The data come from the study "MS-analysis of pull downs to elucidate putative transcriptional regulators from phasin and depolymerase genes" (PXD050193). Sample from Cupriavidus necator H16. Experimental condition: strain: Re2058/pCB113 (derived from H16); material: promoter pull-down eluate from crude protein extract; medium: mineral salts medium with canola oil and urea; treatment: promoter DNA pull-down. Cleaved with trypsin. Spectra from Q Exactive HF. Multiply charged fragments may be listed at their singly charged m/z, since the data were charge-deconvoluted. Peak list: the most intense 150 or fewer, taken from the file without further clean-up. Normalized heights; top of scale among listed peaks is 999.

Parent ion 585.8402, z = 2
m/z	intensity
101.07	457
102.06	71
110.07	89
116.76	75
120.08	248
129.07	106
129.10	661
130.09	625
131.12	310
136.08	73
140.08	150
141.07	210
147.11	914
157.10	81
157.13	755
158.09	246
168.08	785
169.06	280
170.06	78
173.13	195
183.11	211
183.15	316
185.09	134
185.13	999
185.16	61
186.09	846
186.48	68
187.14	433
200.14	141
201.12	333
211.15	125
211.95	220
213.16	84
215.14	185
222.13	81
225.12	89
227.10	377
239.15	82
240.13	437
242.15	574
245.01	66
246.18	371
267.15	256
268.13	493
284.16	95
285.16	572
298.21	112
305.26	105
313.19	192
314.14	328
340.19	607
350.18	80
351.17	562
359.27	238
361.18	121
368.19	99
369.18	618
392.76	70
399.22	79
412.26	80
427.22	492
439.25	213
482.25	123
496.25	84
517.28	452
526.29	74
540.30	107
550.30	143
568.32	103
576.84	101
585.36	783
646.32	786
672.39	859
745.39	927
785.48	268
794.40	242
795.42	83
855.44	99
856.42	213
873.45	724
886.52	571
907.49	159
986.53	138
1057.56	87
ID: QGVTLSPELVK
Chance of being right: 0.99
Other candidates: nothing close
Elemental formula: C52H91N13O17
Monoisotopic mass: 1169.6656 Da
Bond coverage: 7 of 10
Taxon: Cupriavidus necator
Precursor neutral mass: 1169.666 Da
Residues the ladder does not order: Q1-G2, S6-E8
Peak identities: 101.07 [a1]; 102.06 [E immonium]; 129.10 [y1-H2O]; 130.09 [y1-NH3]; 147.11 [y1]; 158.09 [a2]; 168.08 [b2-H2O]; 169.06 [b2-NH3]; 170.06 [b2-NH3 M+1]; 186.09 [b2]; 246.18 [y2]; 267.15 [b3-H2O]; 268.13 [b3-NH3]; 285.16 [b3]; 314.14 [internal SPE]; 340.19 [internal PEL]; 359.27 [y3]; 368.19 [b4-H2O]; 369.18 [b4-NH3]; 399.22 [internal TLSP]; 427.22 [internal LSPE]; 439.25 [internal PELV]; 576.84 [precursor-H2O++]; 672.39 [y6]; 785.48 [y7]; 794.40 [b8-H2O]; 886.52 [y8]; 907.49 [b9-H2O]